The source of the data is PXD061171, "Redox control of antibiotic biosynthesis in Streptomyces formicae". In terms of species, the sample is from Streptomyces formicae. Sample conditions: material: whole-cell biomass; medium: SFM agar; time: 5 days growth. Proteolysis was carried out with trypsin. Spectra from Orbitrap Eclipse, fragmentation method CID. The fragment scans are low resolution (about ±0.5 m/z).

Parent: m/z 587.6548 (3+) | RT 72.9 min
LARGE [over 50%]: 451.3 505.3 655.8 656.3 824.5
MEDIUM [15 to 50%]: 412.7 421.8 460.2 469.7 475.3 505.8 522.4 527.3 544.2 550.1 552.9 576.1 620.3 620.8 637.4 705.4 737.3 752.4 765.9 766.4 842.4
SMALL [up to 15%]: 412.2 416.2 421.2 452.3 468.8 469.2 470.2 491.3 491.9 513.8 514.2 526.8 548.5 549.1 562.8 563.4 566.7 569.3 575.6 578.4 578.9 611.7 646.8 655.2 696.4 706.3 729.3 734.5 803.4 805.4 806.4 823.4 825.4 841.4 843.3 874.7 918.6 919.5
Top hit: [+304.2071]-MLFQNADDAK[+304.2071]
Estimated confidence: confident, 99%
Mods: a TMTpro tag on the N-terminus and a TMTpro tag on K10; Mass error: +0.1 ppm; Backbone bonds with an ion: 7 of 9; Protein's organism: Streptomyces formicae; Order not shown by the fragments: M1-F3
Annotation:
| m/z | ion |
|---|---|
| 451.3 | y1 |
| 655.8 | b9^2+ |
| 505.3 | b6^2+ |
| 824.5 | b4 |
| 620.3 | b8^2+ |
| 522.4 | y2 |
| 752.4 | y4 |
| 637.4 | y3 |
| 696.4 | b3 |
| 562.8 | b7^2+ |
| 452.3 | y1 M+1 |
| 469.2 | y6^2+ |
| 825.4 | b4 M+1 |
| 805.4 | y5-H2O |
| 646.8 | b9-H2O^2+ |
| 412.2 | y5^2+ |
| 823.4 | y5 |